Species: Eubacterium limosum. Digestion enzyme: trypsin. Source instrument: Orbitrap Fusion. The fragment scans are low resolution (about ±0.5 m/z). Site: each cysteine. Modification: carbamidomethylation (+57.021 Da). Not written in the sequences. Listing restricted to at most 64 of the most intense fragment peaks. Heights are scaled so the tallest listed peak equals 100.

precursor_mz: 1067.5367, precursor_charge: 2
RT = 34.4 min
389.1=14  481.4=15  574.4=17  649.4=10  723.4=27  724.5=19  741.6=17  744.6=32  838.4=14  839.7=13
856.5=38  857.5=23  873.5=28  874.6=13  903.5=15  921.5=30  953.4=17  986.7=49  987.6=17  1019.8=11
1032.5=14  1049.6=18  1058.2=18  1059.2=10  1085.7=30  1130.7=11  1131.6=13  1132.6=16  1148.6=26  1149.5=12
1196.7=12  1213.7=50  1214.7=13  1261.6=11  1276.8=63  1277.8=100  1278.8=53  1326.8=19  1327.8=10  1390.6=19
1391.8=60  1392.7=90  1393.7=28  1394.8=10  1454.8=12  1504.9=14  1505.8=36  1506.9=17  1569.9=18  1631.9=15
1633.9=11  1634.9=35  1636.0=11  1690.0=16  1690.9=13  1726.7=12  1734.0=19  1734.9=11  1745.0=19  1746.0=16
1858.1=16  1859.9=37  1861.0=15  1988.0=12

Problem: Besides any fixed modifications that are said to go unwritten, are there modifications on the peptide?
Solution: Modifications to report: none.

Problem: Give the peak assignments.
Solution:
y5: 574.4
y7 +GL: 744.6
y8 +E: 873.5
y9 +L: 986.7
y10 +V: 1085.7
y11 +Q: 1213.7
y12 +I: 1326.8
y13 +Q: 1454.8
y14 +D: 1569.9
y17++ +YTA: 953.4
b8: 921.5
b9 +Q: 1049.6
b10 +V: 1148.6
b11 +L: 1261.6
b12 +E: 1390.6
b15 +GLE: 1690.0
b17 +AV: 1859.9
b18 +Q: 1988.0
y8-NH3: 856.5
y11-NH3: 1196.7
b8-H2O: 903.5
b9-NH3: 1032.5
b10-H2O: 1130.7
b10-NH3: 1131.6
y8-NH3 iso1: 857.5
y8 iso1: 874.6
y9 iso1: 987.6
b10 iso1: 1149.5
y11 iso1: 1214.7
y12 iso1: 1327.8
b15 iso1: 1690.9
b17 iso1: 1861.0

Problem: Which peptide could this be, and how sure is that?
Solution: NDYTADQIQVLEGLEAVQK - almost certain

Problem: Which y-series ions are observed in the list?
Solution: y5, y7, y8, y9, y10, y11, y12, y13, y14 and y17.